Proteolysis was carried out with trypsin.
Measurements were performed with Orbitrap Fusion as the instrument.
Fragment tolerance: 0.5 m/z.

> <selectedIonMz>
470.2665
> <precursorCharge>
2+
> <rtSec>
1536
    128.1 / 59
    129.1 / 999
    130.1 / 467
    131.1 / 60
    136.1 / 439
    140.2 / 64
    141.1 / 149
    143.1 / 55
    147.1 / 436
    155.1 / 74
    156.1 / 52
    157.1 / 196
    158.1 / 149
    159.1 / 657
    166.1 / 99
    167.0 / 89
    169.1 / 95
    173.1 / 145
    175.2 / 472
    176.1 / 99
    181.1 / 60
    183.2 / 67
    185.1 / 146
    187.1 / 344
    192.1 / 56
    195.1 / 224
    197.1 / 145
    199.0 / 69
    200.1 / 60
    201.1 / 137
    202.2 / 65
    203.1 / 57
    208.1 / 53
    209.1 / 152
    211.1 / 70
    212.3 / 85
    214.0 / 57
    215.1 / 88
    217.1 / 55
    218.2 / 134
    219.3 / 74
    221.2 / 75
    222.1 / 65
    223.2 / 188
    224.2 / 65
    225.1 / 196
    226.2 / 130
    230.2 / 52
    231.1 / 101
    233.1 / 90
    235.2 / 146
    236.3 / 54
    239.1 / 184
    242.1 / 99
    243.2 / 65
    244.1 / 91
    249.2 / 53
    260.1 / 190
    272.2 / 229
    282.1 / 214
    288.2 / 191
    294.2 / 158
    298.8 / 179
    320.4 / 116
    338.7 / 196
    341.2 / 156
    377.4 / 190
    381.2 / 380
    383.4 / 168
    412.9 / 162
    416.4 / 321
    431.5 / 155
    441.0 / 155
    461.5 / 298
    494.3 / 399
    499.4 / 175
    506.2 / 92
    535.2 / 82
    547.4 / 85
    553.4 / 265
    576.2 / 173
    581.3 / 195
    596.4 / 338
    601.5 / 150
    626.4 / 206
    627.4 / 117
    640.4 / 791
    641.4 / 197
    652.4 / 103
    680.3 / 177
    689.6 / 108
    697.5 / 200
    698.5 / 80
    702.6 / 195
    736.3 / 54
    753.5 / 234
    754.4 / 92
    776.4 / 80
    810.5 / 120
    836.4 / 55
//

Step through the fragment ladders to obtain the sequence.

The neutral mass calculated from the precursor m/z 470.2665 and charge 2+ is 938.518 Da.

The y series is read from the C-terminus and starts from water plus a proton (19.018):
y1 147.1: +128.1 = K/Q
y2 260.1: +113.0 = L/I
y ion 416.4: +156.3 = a gap consistent with R, or G + V
y ion 553.4: +137.0 = H
y ion 640.4: +87.0 = S
y ion 753.5: +113.1 = L/I
Last y ion to MH+: 186.0 = a gap consistent with W, or A + D, or E + G, or S + V

b series, reading in from the N-terminus, initial value a proton (1.007):
b ion 187.1: +186.1 = a gap consistent with W, or A + D, or E + G, or S + V
b ion 581.3: +394.2 = an open gap
b ion 680.3: +99.0 = V
Remainder from the last b ion to MH+ minus water: 241.2 = a gap consistent with K/Q + L/I

Joining the ladders at b 581.3 and y 416.4: 57.2 = G

Partial sequence: {186.1}LSHGVL(K/Q). Mass does not tell L from I, so L stands for either.

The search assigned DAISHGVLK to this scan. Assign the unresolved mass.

DA accounts for the 186.1 gap (calc. 186.064).
Whole peptide: calculated 938.519 Da, measured 938.518.

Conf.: very strong
Peak annotations: {"y1": 147.1, "y2": 260.1, "y4": 416.4, "y5": 553.4, "y6": 640.4, "y7": 753.5, "y8++": 412.9, "b2": 187.1, "b6": 581.3, "b7": 680.3, "y1-H2O": 129.1, "y3-H2O": 341.2, "b2-H2O": 169.1, "b3-H2O": 282.1, "a2": 159.1, "a3": 272.2, "p-H2O++": 461.5, "y6 iso1": 641.4, "y7 iso1": 754.4}